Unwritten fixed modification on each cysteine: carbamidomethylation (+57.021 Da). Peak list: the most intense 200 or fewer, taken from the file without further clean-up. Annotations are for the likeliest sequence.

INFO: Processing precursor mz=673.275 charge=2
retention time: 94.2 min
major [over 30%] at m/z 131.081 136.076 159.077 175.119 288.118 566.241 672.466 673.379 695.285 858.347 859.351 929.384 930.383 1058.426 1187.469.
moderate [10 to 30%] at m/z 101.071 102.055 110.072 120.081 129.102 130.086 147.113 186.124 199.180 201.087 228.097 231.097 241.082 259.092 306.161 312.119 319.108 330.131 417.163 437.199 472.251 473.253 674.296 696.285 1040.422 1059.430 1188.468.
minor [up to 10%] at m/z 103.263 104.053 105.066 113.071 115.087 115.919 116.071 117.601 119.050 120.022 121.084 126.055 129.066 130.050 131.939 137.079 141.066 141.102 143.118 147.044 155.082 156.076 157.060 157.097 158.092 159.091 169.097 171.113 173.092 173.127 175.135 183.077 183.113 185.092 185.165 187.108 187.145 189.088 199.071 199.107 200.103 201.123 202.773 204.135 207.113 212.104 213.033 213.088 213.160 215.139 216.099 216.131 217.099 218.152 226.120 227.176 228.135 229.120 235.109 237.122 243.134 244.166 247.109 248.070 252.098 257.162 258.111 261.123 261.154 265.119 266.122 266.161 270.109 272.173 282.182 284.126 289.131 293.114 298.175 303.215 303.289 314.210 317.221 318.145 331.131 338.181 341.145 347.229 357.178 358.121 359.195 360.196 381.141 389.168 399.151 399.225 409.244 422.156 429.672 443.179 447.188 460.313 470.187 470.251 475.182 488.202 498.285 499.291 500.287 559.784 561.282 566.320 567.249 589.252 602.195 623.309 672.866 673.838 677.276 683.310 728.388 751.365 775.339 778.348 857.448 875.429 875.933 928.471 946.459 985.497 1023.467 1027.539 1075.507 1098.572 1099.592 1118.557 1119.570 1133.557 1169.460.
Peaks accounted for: 175.119: y(1) +R | 306.161: y(2) +M | 437.199: y(3) +M | 566.241: y(4) +E | 695.285: y(5) +E | 858.347: y(6) +Y | 929.384: y(7) +A | 1058.426: y(8) +E | 1187.469: y(9) +E | 159.077: b(2) +SA | 288.118: b(3) +E | 417.163: b(4) +E | 488.202: b(5) +A | 158.092: y(1)-NH3 | 289.131: y(2)-NH3 | 677.276: y(5)-H2O | 1040.422: y(8)-H2O | 1169.460: y(9)-H2O | 141.066: b(2)-H2O | 270.109: b(3)-H2O | 399.151: b(4)-H2O | 470.187: b(5)-H2O | 131.081: a(2) | 389.168: a(4) | 173.092: internal AE-CO | 183.077: internal AE-H2O | 201.087: internal AE | 207.113: internal AY-CO | 231.097: internal EE-CO | 235.109: internal AY | 241.082: internal EE-H2O | 259.092: internal EE | 265.119: internal YE-CO | 293.114: internal YE | 312.119: internal AEE-H2O | 330.131: internal AEE | 422.156: internal YEE | 102.055: imm E | 104.053: imm M | 136.076: imm Y | 137.079: imm Y isotope | 331.131: internal AEE isotope | 567.249: y(4) isotope | 696.285: y(5) isotope | 859.351: y(6) isotope | 930.383: y(7) isotope | 1059.430: y(8) isotope | 1188.468: y(9) isotope
Putative peptide: SAEEAYEEMMR
Probability correct: 0.99
Lower-ranked matches: none in contention
Modified residues: none
Molecular formula: C54H84N14O22S2
Monoisotopic mass: 1344.5326 Da
Bonds covered: 9 of 10
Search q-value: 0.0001
Source protein: Protein bassoon (BSN, Q9UPA5)
Position in protein: 1183-1193
Species: Homo sapiens
Neutral mass: 1344.535 Da

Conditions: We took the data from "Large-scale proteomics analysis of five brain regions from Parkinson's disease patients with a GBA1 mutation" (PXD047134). Source organism: Homo sapiens. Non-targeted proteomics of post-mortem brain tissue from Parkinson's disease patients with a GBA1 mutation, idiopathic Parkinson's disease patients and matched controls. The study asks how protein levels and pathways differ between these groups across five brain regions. Sample conditions: material: brain tissue; clinical group: idiopathic Parkinson's disease. Protein cleavage by trypsin. Fragmentation was carried out by HCD, with Q Exactive HF as the instrument.